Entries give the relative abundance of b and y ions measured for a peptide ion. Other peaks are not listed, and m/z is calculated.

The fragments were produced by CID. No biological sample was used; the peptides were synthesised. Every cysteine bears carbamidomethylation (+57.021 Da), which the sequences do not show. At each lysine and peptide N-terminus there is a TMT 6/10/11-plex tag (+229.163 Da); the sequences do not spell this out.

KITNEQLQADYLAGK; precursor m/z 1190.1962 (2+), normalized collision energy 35
376.276;50[y1]  433.297;220[y2]  504.334;260[y3]  587.428;380[b1]  617.418;150[y4]
643.398;30[b7^2+]  700.512;180[b2]  707.427;70[b8^2+]  742.945;30[b9^2+]  780.482;999[y5]
800.459;350[b10^2+]  801.560;100[b3]  881.991;80[b11^2+]  895.509;200[y6]  896.986;70[y14^2+]
915.603;240[b4]  938.533;80[b12^2+]  966.546;280[y7]  974.051;50[b13^2+]  1002.562;20[b14^2+]
1044.645;330[b5]  1094.604;210[y8]  1172.704;170[b6]  1207.688;150[y9]  1285.788;250[b7]
1335.747;160[y10]  1413.847;300[b8]  1464.790;100[y11]  1484.884;170[b9]  1578.833;110[y12]
1599.911;949[b10]  1679.880;190[y13]  1762.974;140[b11]  1792.964;170[y14]  1876.058;190[b12]
1947.095;180[b13]

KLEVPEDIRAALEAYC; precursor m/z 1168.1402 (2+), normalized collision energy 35
587.428;90[b1]  655.276;20[y5]  700.512;60[b2]  769.969;30[b9^2+]  797.350;20[y7]
805.488;10[b10^2+]  829.555;240[b3]  841.006;10[b11^2+]  897.548;30[b12^2+]  928.623;220[b4]
953.451;30[y8]  962.069;180[b13^2+]  997.588;90[b14^2+]  1066.535;999[y9]  1079.120;180[b15^2+]
1154.719;20[b6]  1181.562;30[y10]  1269.745;699[b7]  1382.830;10[b8]  1407.657;150[y12]
1506.726;70[y13]  1635.768;20[y14]  1748.852;50[y15]

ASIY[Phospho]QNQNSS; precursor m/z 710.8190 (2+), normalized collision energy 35
307.125;227[y3]  435.183;45[y4]  501.323;454[b3]  549.226;409[y5]  677.285;999[y6]
744.353;454[b4]  872.412;727[b5]  920.315;272[y7]  986.455;454[b6]  1114.513;954[b7]
1120.431;45[y9]  1228.556;91[b8]

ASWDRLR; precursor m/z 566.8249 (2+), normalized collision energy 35
175.119;30[y1]  288.203;90[y2]  301.207;30[b1]  388.239;20[b2]  423.227;40[b5^2+]
444.304;320[y3]  479.769;430[b6^2+]  559.331;999[y4]  574.319;10[b3]  689.346;509[b4]
832.442;30[y6]  845.447;20[b5]  958.531;80[b6]

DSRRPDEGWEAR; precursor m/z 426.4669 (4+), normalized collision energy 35
246.156;80[y2]  319.509;40[b6^3+]  345.197;440[b1]  375.199;10[y3]  453.557;999[y11^3+]
478.759;10[b6^2+]  486.571;130[b10^3+]  558.265;20[y9^2+]  618.299;10[y5]  747.342;30[y6]

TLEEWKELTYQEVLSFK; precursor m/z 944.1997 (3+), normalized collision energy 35
331.218;40[b1]  376.276;180[y1]  411.768;10[y5^2+]  444.302;50[b2]  523.344;200[y2]
573.345;120[b3]  610.376;539[y3]  623.366;150[b6^2+]  687.887;440[b7^2+]  702.387;160[b4]
723.460;519[y4]  728.916;20[y10^2+]  744.429;410[b8^2+]  793.437;10[y11^2+]  794.953;420[b9^2+]
822.529;260[y5]  876.485;260[b10^2+]  888.466;60[b5]  951.571;100[y6]  972.066;60[y12^2+]
1005.035;999[b12^2+]  1054.569;859[b13^2+]  1065.106;160[y13^2+]  1079.630;170[y7]  1111.111;629[b14^2+]
1129.627;170[y14^2+]  1154.627;220[b15^2+]  1194.149;50[y15^2+]  1228.162;40[b16^2+]  1242.693;180[y8]
1245.724;20[b6]  1250.691;130[y16^2+]  1343.741;150[y9]  1374.767;40[b7]  1456.825;70[y10]
1487.851;40[b8]  1585.867;40[y11]  1588.899;20[b9]  1751.962;10[b10]

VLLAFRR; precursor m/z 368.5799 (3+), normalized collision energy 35
175.119;490[y1]  239.648;100[y3^2+]  275.166;160[y4^2+]  329.239;290[b1]  331.220;110[y2]
388.250;210[y6^2+]  442.323;999[b2]  465.310;579[b6^2+]  478.288;170[y3]  549.326;140[y4]
555.407;529[b3]  626.444;230[b4]  662.410;20[y5]  773.512;80[b5]  775.494;40[y6]

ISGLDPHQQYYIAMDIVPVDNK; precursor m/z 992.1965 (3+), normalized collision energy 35
343.254;10[b1]  376.276;20[y1]  401.237;10[y5^2+]  490.319;90[y2]  539.298;10[b8^2+]
600.392;20[b4]  603.327;30[b9^2+]  605.346;40[y3]  684.859;50[b10^2+]  704.414;20[y4]
715.419;939[b5]  766.391;190[b11^2+]  801.467;999[y5]  803.939;140[y12^2+]  822.933;320[b12^2+]
858.451;130[b13^2+]  885.471;10[y13^2+]  900.535;270[y6]  923.972;120[b14^2+]  949.530;50[b7]
1013.619;100[y7]  1038.027;599[b16^2+]  1077.589;30[b8]  1087.561;909[b17^2+]  1128.646;110[y8]
1130.585;619[y17^2+]  1136.088;10[b18^2+]  1185.622;20[b19^2+]  1205.648;20[b9]  1243.135;30[b20^2+]
1244.641;30[y19^2+]  1259.687;80[y9]  1330.724;100[y10]  1368.711;20[b10]  1443.808;30[y11]
1606.871;10[y12]

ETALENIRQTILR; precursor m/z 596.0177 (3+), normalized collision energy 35
175.119;80[y1]  288.203;40[y2]  359.213;100[b1]  393.751;10[y6^2+]  401.287;50[y3]
450.293;70[y7^2+]  460.260;60[b2]  502.335;130[y4]  507.314;999[y8^2+]  531.298;240[b3]
571.836;30[y9^2+]  578.830;130[b8^2+]  628.378;20[y10^2+]  630.393;220[y5]  642.859;70[b9^2+]
644.382;290[b4]  663.896;60[y11^2+]  693.383;180[b10^2+]  714.420;330[y12^2+]  749.925;749[b11^2+]
773.424;400[b5]  786.494;10[y6]  806.467;490[b12^2+]  887.467;140[b6]  1000.551;30[b7]